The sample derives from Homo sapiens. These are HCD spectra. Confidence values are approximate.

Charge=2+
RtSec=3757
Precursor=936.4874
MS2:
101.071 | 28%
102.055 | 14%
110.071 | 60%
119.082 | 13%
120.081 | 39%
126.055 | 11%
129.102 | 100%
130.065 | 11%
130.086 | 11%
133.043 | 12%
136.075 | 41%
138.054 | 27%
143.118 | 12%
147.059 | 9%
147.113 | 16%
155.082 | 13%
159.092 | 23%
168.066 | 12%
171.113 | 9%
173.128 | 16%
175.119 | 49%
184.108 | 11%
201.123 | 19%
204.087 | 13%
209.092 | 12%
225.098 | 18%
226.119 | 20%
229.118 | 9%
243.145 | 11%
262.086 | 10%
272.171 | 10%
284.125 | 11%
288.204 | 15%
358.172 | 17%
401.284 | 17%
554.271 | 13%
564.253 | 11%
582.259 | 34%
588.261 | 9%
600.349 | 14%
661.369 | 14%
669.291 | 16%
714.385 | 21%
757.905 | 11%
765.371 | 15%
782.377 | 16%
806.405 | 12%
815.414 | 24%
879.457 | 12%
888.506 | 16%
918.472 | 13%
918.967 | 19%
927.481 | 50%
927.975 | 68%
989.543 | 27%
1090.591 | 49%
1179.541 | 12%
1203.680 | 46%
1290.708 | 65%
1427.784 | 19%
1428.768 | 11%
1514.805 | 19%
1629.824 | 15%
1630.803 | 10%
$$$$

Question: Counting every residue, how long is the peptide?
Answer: The peptide is 16 residues long.

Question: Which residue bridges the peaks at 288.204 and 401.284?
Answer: The distance between the peaks is 113.080, which fits the residue mass of leucine or isoleucine (L/I), 113.084.

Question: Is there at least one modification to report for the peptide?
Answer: Negative.

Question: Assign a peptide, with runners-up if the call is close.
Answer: NKDSHSLTTNIMEILR
Estimated confidence: near certain, 99%

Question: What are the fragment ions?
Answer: 927.975 = p-NH3++, 1290.708 = y11+, 110.071 = immonium H, 927.481 = p-H2O++, 1090.591 = y9+, 175.119 = y1+, 1203.680 = y10+, 582.259 = b5+, 989.543 = y8+, 815.414 = y14++, 714.385 = y12++, 226.119 = b2-NH3+, 201.123 = int(SL), 1514.805 = y13+, 225.098 = int(SH), 401.284 = y3+, 358.172 = b3+, 782.377 = b7+, 888.506 = y7+, 173.128 = int(SL-CO), 669.291 = b6+, 288.204 = y2+, 1629.824 = y14+, 102.055 = immonium E, 661.369 = y5+, 554.271 = a5+, 806.405 = y14-H2O++, 879.457 = y15++, 564.253 = b5-H2O+, 757.905 = y13++, 243.145 = b2+